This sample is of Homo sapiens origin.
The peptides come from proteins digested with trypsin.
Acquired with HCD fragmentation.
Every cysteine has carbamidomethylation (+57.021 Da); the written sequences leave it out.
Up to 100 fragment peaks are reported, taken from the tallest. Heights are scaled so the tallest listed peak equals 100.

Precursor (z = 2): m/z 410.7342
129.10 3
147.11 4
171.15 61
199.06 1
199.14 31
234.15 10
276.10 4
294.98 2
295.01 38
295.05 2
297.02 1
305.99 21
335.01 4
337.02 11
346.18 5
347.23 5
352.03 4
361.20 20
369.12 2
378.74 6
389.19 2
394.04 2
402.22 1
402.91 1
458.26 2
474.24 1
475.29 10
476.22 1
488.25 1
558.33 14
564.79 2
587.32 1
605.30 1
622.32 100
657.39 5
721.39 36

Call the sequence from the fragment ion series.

Precursor m/z 410.7342, charge 2+, neutral mass 819.454 Da.

The y series is read from the C-terminus and starts from water plus a proton (19.018):
y1 147.11: +128.09 = K
y2 234.15: +87.04 = S
y3 347.23: +113.08 = L/I
y4 475.29: +128.06 = Q
y5 622.32: +147.03 = M(+15.99)
y6 721.39: +99.07 = V
Gap between the last y ion and the whole peptide (MH+): 99.07 = V

b-ion ladder, read starting at the N-terminus, from a single proton (1.007):
b2 199.14: +198.13 = tentatively V + V
b3 346.18: +147.04 = M(+15.99)
b4 474.24: +128.06 = Q
Last b ion to MH+ minus water: 328.21 = residues not identified by this step

For the matched peptide, VVM[Oxidation]QLSK, the calculated mass is 819.452 Da. Caveat: nothing in these steps tells L from I.

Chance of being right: 99%
Labelled peaks:
147.11: y1 +K
234.15: y2 +S
347.23: y3 +L
475.29: y4 +Q
622.32: y5 +M[Oxidation]
721.39: y6 +V
361.20: y6^2
199.14: b2 +VV
346.18: b3 +M[Oxidation]
474.24: b4 +Q
129.10: y1-H2O
458.26: y4-NH3
558.33: y5-CH4SO
605.30: y5-NH3
657.39: y6-CH4SO
171.15: a2
378.74: precursor-CH4SO^2
402.22: precursor-NH3^2
276.10: int M[Oxidation]Q
389.19: int M[Oxidation]QL
488.25: int VM[Oxidation]QL